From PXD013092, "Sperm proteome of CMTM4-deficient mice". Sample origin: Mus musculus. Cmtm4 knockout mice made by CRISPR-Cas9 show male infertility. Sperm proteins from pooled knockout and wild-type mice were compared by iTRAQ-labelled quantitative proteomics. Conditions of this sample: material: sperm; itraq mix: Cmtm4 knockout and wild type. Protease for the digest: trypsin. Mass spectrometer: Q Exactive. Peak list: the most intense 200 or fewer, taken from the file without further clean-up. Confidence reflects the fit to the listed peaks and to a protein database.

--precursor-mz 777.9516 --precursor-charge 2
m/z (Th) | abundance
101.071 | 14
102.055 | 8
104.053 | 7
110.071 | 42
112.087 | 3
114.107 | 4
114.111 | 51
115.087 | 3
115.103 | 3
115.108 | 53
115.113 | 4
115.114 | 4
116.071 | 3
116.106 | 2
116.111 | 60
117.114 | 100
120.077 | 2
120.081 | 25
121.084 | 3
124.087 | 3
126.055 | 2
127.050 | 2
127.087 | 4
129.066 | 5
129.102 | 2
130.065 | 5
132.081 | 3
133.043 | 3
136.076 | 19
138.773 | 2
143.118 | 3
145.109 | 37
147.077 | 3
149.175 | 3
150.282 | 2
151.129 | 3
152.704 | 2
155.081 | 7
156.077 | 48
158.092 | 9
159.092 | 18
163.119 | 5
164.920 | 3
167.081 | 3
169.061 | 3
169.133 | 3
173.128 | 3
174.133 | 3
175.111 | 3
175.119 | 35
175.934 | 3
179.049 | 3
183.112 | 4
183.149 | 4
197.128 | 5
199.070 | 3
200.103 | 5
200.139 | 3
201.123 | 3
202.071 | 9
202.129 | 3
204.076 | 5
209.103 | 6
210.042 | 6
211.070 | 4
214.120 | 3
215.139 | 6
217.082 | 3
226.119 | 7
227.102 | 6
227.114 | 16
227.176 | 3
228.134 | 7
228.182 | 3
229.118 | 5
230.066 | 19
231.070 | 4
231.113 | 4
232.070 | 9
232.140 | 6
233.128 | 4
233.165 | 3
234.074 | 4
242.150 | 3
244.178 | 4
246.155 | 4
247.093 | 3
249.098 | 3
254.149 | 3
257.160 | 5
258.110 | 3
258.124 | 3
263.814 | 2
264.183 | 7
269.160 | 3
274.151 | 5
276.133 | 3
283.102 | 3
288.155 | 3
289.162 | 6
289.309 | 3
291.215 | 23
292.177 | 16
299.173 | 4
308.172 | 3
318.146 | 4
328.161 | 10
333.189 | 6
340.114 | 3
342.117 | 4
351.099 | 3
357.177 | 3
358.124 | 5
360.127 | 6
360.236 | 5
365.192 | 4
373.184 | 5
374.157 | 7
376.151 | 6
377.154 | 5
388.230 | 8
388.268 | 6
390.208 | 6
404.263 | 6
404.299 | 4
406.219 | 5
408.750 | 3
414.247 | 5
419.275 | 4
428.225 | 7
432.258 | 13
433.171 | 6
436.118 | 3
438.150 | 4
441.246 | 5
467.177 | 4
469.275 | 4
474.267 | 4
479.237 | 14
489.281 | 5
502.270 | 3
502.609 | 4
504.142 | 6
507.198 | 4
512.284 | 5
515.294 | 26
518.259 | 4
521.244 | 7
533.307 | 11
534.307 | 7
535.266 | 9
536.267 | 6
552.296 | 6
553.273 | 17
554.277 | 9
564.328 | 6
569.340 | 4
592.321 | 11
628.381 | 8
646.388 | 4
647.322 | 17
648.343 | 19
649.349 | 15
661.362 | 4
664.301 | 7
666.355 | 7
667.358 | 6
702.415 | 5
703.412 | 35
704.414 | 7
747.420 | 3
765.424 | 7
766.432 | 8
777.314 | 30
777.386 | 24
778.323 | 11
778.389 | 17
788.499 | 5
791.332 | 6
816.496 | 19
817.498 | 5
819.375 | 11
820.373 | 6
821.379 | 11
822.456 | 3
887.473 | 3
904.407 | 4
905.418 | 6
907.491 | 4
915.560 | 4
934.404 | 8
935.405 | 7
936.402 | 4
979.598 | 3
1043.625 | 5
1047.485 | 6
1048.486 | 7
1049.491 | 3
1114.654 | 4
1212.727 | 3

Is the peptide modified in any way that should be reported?
Yes, the peptide bears an iTRAQ 4-plex tag on the N-terminus.

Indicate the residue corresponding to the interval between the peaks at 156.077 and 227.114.
The residue matching the gap of 71.037 is alanine (A), residue mass 71.037.

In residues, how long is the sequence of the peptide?
Peptide length = 14 residues.

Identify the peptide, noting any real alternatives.
[+144.1021]-STVTIGLVQALTAH 0.99

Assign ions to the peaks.
y1 156.077, y2 227.114, y3 328.161, y4 441.246, y5 512.284, b1 232.140, b2 333.189, b3 432.258, b4 533.307, b5 646.388, b6 703.412, b7 816.496, b8 915.560, b9 1043.625, b10 1114.654, y2-18 209.103, b3-18 414.247, b4-18 515.294, b5-18 628.381, a3 404.263, a7 788.499, internal-VQA 299.173, Q immonium 101.071, H immonium 110.071, cleaved tag 145.109, tag reporter 114.107, tag reporter 114.111, tag reporter 115.103, tag reporter 115.108, tag reporter 115.113, tag reporter 115.114, tag reporter 116.106, tag reporter 116.111, tag reporter 117.114, b4 13C 534.307, b6 13C 704.414, b7 13C 817.498

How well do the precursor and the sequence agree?
-0.8 ppm, based on a calculated m/z of 777.9522.

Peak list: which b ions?
b1, b2, b3, b4, b5, b6, b7, b8, b9 and b10.